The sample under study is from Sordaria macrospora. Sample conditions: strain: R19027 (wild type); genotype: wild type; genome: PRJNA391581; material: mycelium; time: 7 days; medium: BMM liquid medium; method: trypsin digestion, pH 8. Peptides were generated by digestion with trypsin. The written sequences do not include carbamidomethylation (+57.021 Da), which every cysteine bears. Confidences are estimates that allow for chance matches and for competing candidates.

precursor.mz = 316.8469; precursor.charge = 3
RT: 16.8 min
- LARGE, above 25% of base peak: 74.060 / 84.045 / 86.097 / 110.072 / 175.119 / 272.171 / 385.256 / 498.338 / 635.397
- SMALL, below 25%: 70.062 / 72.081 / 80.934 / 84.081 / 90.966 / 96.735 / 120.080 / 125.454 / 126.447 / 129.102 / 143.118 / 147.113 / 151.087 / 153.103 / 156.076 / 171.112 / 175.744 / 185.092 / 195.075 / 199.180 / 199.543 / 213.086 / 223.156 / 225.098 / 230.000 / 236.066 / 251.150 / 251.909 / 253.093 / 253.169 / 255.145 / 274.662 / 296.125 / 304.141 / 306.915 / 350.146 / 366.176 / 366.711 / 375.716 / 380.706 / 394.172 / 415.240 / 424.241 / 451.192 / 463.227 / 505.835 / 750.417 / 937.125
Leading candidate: TPDHLIPR, 0.99
Modifications: none; Theoretical neutral mass: 947.5189 Da; Share of listed intensity explained: 82%; Bond coverage: 7 of 7; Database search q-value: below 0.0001; Species: Sordaria macrospora; Precursor neutral mass: 947.519 Da; Stretches of unproven order: none
Ion assignments: {"y1": 175.12, "y2": 272.17, "y3": 385.26, "y4": 498.34, "y5": 635.40, "y6": 750.42, "y6^2": 375.72, "y7^2": 424.24, "b4": 451.19, "y2-NH3": 255.15, "y6-H2O^2": 366.71, "y7-H2O^2": 415.24, "b3-H2O": 296.13, "a1": 74.06, "a2": 171.11, "PD-CO internal": 185.09, "PD internal": 213.09, "HL-CO internal": 223.16, "DH-CO internal": 225.10, "HL internal": 251.15, "DH internal": 253.09, "PDH internal": 350.15, "DHL internal": 366.18, "PDHL internal": 463.23, "L/I immonium": 86.10, "H immonium": 110.07}